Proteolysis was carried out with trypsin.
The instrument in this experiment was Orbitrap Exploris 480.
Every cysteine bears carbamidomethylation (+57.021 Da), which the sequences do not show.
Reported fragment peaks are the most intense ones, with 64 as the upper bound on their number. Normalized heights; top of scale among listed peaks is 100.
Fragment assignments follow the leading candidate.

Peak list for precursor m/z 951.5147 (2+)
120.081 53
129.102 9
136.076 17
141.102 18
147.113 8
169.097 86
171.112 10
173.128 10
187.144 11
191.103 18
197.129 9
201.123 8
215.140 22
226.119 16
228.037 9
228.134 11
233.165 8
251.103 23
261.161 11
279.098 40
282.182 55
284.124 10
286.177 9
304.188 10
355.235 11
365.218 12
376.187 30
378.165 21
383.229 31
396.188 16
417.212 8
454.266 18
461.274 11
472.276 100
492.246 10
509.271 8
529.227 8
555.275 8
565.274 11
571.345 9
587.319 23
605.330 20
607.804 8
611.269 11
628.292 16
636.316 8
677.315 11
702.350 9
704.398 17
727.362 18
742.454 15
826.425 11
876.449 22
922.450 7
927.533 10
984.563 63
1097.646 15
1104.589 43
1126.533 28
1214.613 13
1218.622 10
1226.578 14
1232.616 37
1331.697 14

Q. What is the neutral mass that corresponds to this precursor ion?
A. 1901.015 Da, from (m/z − 1.00728) × 2.

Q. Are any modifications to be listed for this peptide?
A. No modification to report.

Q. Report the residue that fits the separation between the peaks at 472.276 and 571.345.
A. Difference 99.069, in line with valine (V) (residue mass 99.068).

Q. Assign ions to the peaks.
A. 191.103 is y2, 304.188 is y3, 472.276 is y5, 571.345 is y6, 171.112 is b2, 492.246 is b5, 605.330 is b6, 704.398 is b7, 876.449 is b9, 1232.616 is b12, 1331.697 is b13, 286.177 is y3-H2O, 454.266 is y5-H2O, 417.212 is b4-H2O, 587.319 is b6-H2O, 1214.613 is b12-H2O, 282.182 is PAL internal, 383.229 is PALT internal, 136.076 is Imm-Y

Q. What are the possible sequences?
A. VATYGIVGDLNEVVPALTA (firm)

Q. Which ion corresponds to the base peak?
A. m/z 472.276 = y5; the last 5 residues (PALTA), charge 1+.